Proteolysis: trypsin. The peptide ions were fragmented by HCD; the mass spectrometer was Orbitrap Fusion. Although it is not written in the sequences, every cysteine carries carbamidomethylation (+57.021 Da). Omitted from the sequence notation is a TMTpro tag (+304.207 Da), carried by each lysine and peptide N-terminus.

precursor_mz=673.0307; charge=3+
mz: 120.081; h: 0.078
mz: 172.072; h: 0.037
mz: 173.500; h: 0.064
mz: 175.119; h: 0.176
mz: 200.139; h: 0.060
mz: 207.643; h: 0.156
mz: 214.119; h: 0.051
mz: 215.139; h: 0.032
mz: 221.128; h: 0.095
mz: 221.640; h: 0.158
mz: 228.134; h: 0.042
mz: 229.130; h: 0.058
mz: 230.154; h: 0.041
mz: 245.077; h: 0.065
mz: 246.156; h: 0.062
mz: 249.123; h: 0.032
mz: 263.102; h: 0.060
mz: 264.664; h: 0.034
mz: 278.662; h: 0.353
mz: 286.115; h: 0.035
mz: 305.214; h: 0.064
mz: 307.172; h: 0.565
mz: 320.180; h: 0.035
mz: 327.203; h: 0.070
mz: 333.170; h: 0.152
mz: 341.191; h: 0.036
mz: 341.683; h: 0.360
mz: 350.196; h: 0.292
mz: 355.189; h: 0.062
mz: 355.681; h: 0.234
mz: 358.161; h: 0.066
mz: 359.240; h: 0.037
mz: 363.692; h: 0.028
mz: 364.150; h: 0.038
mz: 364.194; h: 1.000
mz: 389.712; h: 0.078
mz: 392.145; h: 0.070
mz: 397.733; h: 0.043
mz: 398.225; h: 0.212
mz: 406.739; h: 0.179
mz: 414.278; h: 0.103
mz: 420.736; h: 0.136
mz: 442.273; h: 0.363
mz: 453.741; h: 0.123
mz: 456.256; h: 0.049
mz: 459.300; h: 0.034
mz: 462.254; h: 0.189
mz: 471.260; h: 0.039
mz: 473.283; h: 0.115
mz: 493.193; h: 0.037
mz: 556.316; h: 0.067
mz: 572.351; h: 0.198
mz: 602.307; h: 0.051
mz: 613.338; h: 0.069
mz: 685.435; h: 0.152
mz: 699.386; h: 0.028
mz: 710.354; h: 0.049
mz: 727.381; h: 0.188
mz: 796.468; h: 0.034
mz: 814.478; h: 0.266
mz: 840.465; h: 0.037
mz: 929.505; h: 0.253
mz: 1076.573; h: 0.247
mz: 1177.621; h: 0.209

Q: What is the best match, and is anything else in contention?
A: HNGNITFDEIVNIAR
Confidence in the match: 99%

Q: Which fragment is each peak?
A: [(175.119, "y1 +R"), (246.156, "y2 +A"), (359.240, "y3 +I"), (473.283, "y4 +N"), (572.351, "y5 +V"), (685.435, "y6 +I"), (814.478, "y7 +E"), (929.505, "y8 +D"), (1076.573, "y9 +F"), (1177.621, "y10 +T"), (442.273, "b1 +H"), (221.640, "b1^2+"), (556.316, "b2 +N"), (278.662, "b2^2+"), (613.338, "b3 +G"), (307.172, "b3^2+"), (727.381, "b4 +N"), (364.194, "b4^2+"), (840.465, "b5 +I"), (420.736, "b5^2+"), (471.260, "b6^2+ +T"), (602.307, "b8^2+ +FD"), (229.130, "y2-NH3"), (456.256, "y4-NH3"), (796.468, "y7-H2O"), (710.354, "b4-NH3"), (355.189, "b4-H2O^2+"), (355.681, "b4-NH3^2+"), (462.254, "b6-H2O^2+"), (414.278, "a1"), (699.386, "a4"), (172.072, "int NG"), (200.139, "int NI-CO"), (214.119, "int VN"), (215.139, "int IT"), (221.128, "int TF-CO"), (228.134, "int NI"), (245.077, "int DE"), (249.123, "int TF"), (263.102, "int FD"), (286.115, "int NGN"), (327.203, "int IVN"), (358.161, "int DEI"), (364.150, "int TFD"), (392.145, "int FDE"), (493.193, "int TFDE"), (120.081, "imm. F"), (305.214, "whole tag")]

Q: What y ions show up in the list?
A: y1, y2, y3, y4, y5, y6, y7, y8, y9 and y10.

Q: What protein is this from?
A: Large ribosomal subunit protein uL11 (Rpl12, P23358), residues 100 to 114 (other genes whose proteins hold it: 3).

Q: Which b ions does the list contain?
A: b1, b2, b3, b4, b5, b6 and b8.

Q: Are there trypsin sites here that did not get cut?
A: No missed cleavages.